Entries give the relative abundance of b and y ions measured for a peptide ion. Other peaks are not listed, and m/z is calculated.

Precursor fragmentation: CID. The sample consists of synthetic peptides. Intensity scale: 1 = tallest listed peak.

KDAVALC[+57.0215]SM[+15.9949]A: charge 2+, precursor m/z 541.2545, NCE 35
237.090 / 0.04 [y2], 243.140 / 0.01 [b5^2+], 244.129 / 0.08 [b2], 299.682 / 0.01 [b6^2+]
315.166 / 0.04 [b3], 324.122 / 0.19 [y3], 379.697 / 0.01 [b7^2+], 414.235 / 0.38 [b4]
423.213 / 0.01 [b8^2+], 484.153 / 0.79 [y4], 485.272 / 0.48 [b5], 496.731 / 0.25 [b9^2+]
597.237 / 0.34 [y5], 598.356 / 1.00 [b6], 668.274 / 0.48 [y6], 758.387 / 0.31 [b7]
767.343 / 0.07 [y7], 838.380 / 0.02 [y8], 845.419 / 0.08 [b8], 953.407 / 0.01 [y9]
992.454 / 0.01 [b9]

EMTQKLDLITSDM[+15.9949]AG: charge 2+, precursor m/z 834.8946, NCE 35
261.090 / 0.01 [b2], 294.112 / 0.03 [y3], 362.138 / 0.01 [b3], 409.139 / 0.05 [y4]
480.247 / 0.01 [b8^2+], 490.197 / 0.01 [b4], 496.171 / 0.09 [y5], 536.789 / 0.01 [b9^2+]
587.313 / 0.01 [b10^2+], 590.300 / 0.01 [y11^2+], 597.218 / 0.84 [y6], 618.292 / 0.02 [b5]
630.829 / 0.01 [b11^2+], 654.329 / 0.01 [y12^2+], 688.342 / 0.03 [b12^2+], 704.853 / 0.09 [y13^2+]
710.303 / 0.30 [y7], 731.376 / 0.09 [b6], 761.860 / 0.14 [b13^2+], 770.373 / 0.02 [y14^2+]
797.379 / 0.16 [b14^2+], 823.387 / 0.08 [y8], 846.403 / 0.08 [b7], 938.414 / 0.06 [y9]
959.487 / 0.26 [b8], 1051.498 / 0.04 [y10], 1072.571 / 1.00 [b9], 1173.618 / 0.20 [b10]
1179.593 / 0.03 [y11], 1260.650 / 0.05 [b11], 1307.651 / 0.01 [y12], 1375.677 / 0.04 [b12]
1408.699 / 0.01 [y13], 1522.713 / 0.01 [b13]

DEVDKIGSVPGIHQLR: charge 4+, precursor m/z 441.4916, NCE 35
175.119 / 0.05 [y1], 185.112 / 0.08 [y4^3+], 208.634 / 0.01 [y3^2+], 245.077 / 0.93 [b2]
274.164 / 0.26 [y7^3+], 277.164 / 0.05 [y4^2+], 288.203 / 0.03 [y2], 294.137 / 0.02 [b5^2+]
307.187 / 0.04 [y8^3+], 336.198 / 0.01 [y9^3+], 344.145 / 0.12 [b3], 350.679 / 0.03 [b6^2+]
355.205 / 0.06 [y10^3+], 362.217 / 0.05 [y6^2+], 379.190 / 0.03 [b7^2+], 392.900 / 0.11 [y11^3+]
416.262 / 0.09 [y3], 422.706 / 0.15 [b8^2+], 435.598 / 0.01 [y12^3+], 449.902 / 0.04 [b13^3+]
459.172 / 0.04 [b4], 460.277 / 0.09 [y8^2+], 472.240 / 0.04 [b9^2+], 492.588 / 0.02 [b14^3+]
520.767 / 0.02 [b10^2+], 530.282 / 0.04 [b15^3+], 532.304 / 1.00 [y10^2+], 549.277 / 0.01 [b11^2+]
549.977 / 0.18 [y15^3+], 553.320 / 0.13 [y4], 587.267 / 0.09 [b5], 588.846 / 0.22 [y11^2+]
652.893 / 0.02 [y12^2+], 666.405 / 0.02 [y5], 674.349 / 0.01 [b13^2+], 700.351 / 0.05 [b6]
710.407 / 0.01 [y13^2+], 723.426 / 0.02 [y6], 738.378 / 0.01 [b14^2+], 757.373 / 0.01 [b7]
759.941 / 0.01 [y14^2+], 820.479 / 0.04 [y7], 824.462 / 0.01 [y15^2+], 844.405 / 0.03 [b8]
919.547 / 0.01 [y8], 943.473 / 0.01 [b9], 1006.579 / 0.01 [y9], 1040.526 / 0.01 [b10]
1097.547 / 0.01 [b11], 1176.685 / 0.01 [y11]

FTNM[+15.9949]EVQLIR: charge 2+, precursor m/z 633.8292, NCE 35
249.123 / 0.06 [b2], 288.203 / 0.28 [y2], 363.166 / 0.05 [b3], 401.287 / 0.40 [y3]
452.750 / 0.04 [y7^2+], 509.771 / 1.00 [y8^2+], 510.202 / 1.00 [b4], 529.346 / 0.69 [y4]
560.295 / 0.23 [y9^2+], 628.414 / 0.25 [y5], 639.244 / 0.01 [b5], 738.313 / 0.18 [b6]
757.457 / 0.35 [y6], 866.371 / 0.11 [b7], 904.492 / 0.18 [y7], 979.455 / 0.11 [b8]
1018.535 / 0.26 [y8], 1092.539 / 0.31 [b9], 1119.583 / 0.01 [y9]

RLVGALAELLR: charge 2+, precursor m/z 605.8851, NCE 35
175.119 / 0.09 [y1], 249.163 / 0.01 [b5^2+], 270.192 / 0.02 [b2], 288.203 / 0.02 [y2]
301.187 / 0.01 [y5^2+], 305.705 / 0.01 [b6^2+], 341.224 / 0.05 [b7^2+], 369.261 / 0.02 [b3]
393.248 / 0.01 [y7^2+], 401.287 / 0.52 [y3], 405.745 / 0.04 [b8^2+], 421.758 / 0.01 [y8^2+]
426.282 / 0.03 [b4], 462.287 / 0.02 [b9^2+], 471.293 / 0.01 [y9^2+], 497.319 / 0.06 [b5]
527.835 / 0.01 [y10^2+], 530.330 / 0.03 [y4], 601.367 / 0.03 [y5], 610.404 / 0.07 [b6]
681.441 / 0.15 [b7], 714.451 / 0.07 [y6], 785.488 / 0.05 [y7], 810.483 / 1.00 [b8]
842.509 / 0.22 [y8], 923.567 / 0.40 [b9], 941.578 / 0.29 [y9], 1036.651 / 0.47 [b10]
1054.662 / 0.42 [y10]

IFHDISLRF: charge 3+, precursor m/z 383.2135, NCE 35
166.086 / 0.04 [y1], 199.613 / 0.01 [b3^2+], 218.139 / 0.03 [y3^2+], 257.126 / 0.28 [b4^2+]
261.655 / 0.18 [y4^2+], 313.668 / 0.10 [b5^2+], 318.197 / 0.07 [y5^2+], 322.187 / 0.15 [y2]
357.184 / 0.07 [b6^2+], 398.219 / 0.06 [b3], 413.727 / 0.01 [b7^2+], 435.271 / 0.51 [y3]
444.240 / 0.20 [y7^2+], 491.777 / 0.11 [b8^2+], 513.246 / 0.59 [b4], 522.303 / 1.00 [y4]
626.330 / 0.07 [b5], 635.388 / 0.09 [y5], 713.362 / 0.03 [b6], 750.414 / 0.10 [y6]
826.446 / 0.01 [b7], 887.473 / 0.01 [y7]

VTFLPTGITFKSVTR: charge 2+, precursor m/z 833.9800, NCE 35
276.167 / 0.02 [y2], 348.192 / 0.04 [b3], 375.235 / 0.01 [y3], 461.276 / 0.04 [b4]
462.267 / 0.04 [y4], 476.285 / 0.01 [y8^2+], 504.795 / 0.02 [y9^2+], 555.319 / 0.03 [y10^2+]
558.329 / 0.02 [b5], 590.362 / 0.04 [y5], 603.846 / 0.51 [y11^2+], 659.376 / 0.04 [b6]
660.388 / 0.16 [y12^2+], 696.400 / 0.01 [b13^2+], 716.398 / 0.03 [b7], 733.922 / 0.17 [y13^2+]
737.430 / 0.05 [y6], 784.446 / 0.07 [y14^2+], 829.482 / 0.01 [b8], 838.478 / 0.11 [y7]
930.529 / 0.01 [b9], 951.562 / 0.07 [y8], 1008.584 / 0.10 [y9], 1077.598 / 0.03 [b10]
1109.631 / 0.06 [y10], 1205.693 / 0.01 [b11], 1206.684 / 1.00 [y11], 1292.725 / 0.02 [b12]
1319.768 / 0.03 [y12], 1391.793 / 0.02 [b13], 1466.837 / 0.02 [y13], 1492.841 / 0.04 [b14]

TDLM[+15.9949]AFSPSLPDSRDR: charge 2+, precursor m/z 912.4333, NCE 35
290.146 / 0.01 [y2], 330.166 / 0.01 [b3], 446.247 / 0.01 [y3], 473.241 / 0.03 [y8^2+]
477.201 / 0.01 [b4], 521.767 / 0.02 [y9^2+], 533.279 / 0.23 [y4], 548.238 / 0.02 [b5]
565.283 / 0.02 [y10^2+], 638.818 / 0.02 [y11^2+], 648.306 / 0.01 [y5], 674.336 / 0.06 [y12^2+]
695.307 / 0.03 [b6], 745.359 / 0.07 [y6], 767.864 / 0.01 [b14^2+], 782.339 / 0.06 [b7]
804.396 / 1.00 [y14^2+], 825.377 / 0.01 [b15^2+], 861.909 / 0.02 [y15^2+], 945.475 / 0.01 [y8]
966.424 / 0.01 [b9], 1042.528 / 0.06 [y9], 1079.508 / 0.06 [b10], 1129.560 / 0.02 [y10]
1176.561 / 0.01 [b11], 1276.628 / 0.01 [y11], 1291.588 / 0.06 [b12], 1347.665 / 0.01 [y12]
1378.620 / 0.01 [b13], 1494.701 / 0.01 [y13], 1534.721 / 0.01 [b14], 1607.785 / 0.01 [y14]
1649.748 / 0.10 [b15]

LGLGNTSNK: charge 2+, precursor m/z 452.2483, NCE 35
147.113 / 0.03 [y1], 171.113 / 0.18 [b2], 225.121 / 0.01 [y4^2+], 261.156 / 0.05 [y2]
282.143 / 0.02 [y5^2+], 284.197 / 0.11 [b3], 310.654 / 0.01 [y6^2+], 341.218 / 0.05 [b4]
348.188 / 0.12 [y3], 367.196 / 0.64 [y7^2+], 395.706 / 0.08 [y8^2+], 455.261 / 0.01 [b5]
556.309 / 0.02 [b6], 563.278 / 0.18 [y5], 620.300 / 1.00 [y6], 643.341 / 0.01 [b7]
733.384 / 0.50 [y7], 757.384 / 0.05 [b8], 790.405 / 0.50 [y8]

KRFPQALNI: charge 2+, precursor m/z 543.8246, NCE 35
246.145 / 0.36 [y2], 265.166 / 0.01 [b4^2+], 285.203 / 0.14 [b2], 329.195 / 0.02 [b5^2+]
359.229 / 0.08 [y3], 364.714 / 0.09 [b6^2+], 421.256 / 0.85 [b7^2+], 430.266 / 0.07 [y4]
432.272 / 0.12 [b3], 478.277 / 0.97 [b8^2+], 529.325 / 0.05 [b4], 558.325 / 0.01 [y5]
655.377 / 0.14 [y6], 657.383 / 0.37 [b5], 728.420 / 0.36 [b6], 802.446 / 0.21 [y7]
841.504 / 1.00 [b7], 955.547 / 0.04 [b8], 958.547 / 0.12 [y8]